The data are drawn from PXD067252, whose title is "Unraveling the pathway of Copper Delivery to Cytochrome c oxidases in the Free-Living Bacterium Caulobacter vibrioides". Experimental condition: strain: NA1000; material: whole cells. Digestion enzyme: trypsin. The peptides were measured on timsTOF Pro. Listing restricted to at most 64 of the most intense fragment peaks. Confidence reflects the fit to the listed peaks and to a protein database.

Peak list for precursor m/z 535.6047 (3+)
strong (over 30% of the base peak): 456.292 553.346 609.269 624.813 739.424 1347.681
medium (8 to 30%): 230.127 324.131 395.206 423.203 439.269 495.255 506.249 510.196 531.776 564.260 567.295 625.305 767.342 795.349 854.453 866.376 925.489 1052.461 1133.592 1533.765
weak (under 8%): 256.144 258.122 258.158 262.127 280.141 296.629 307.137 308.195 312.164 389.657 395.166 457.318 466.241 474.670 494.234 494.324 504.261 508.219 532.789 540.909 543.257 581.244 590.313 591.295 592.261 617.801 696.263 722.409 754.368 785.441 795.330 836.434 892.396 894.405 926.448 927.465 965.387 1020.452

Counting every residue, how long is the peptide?
It contains 14 residues.

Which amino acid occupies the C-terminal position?
Arginine [R].

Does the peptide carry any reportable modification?
No, there is none to report.

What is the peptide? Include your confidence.
AWVDAHADWPPLAR [very strong, 99%]

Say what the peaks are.
y(12) 1347.681
y(5) 553.346
y(4) 456.292
y(11) 2+ 624.813
y(6) 739.424
y(8) 925.489
y(7) 854.453
y(10) 1133.592
y(9) 2+ 531.776
int. DAH 324.131
y(13) 1533.765
y(10) 2+ 567.295
a(2) 230.127
y(4)-NH3 439.269
b(9) 1052.461
b(8) 866.376
b(2) 258.122
int. DAHA 395.166
y(6)-NH3 722.409
int. AHA 280.141
b(5) 543.257
int. PPL 308.195
y(7)-H2O 836.434

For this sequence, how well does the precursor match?
Using the theoretical m/z of 535.6038, one obtains an error of +1.7 ppm.

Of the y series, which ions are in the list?
y4, y5, y6, y7, y8, y9, y10, y11, y12 and y13.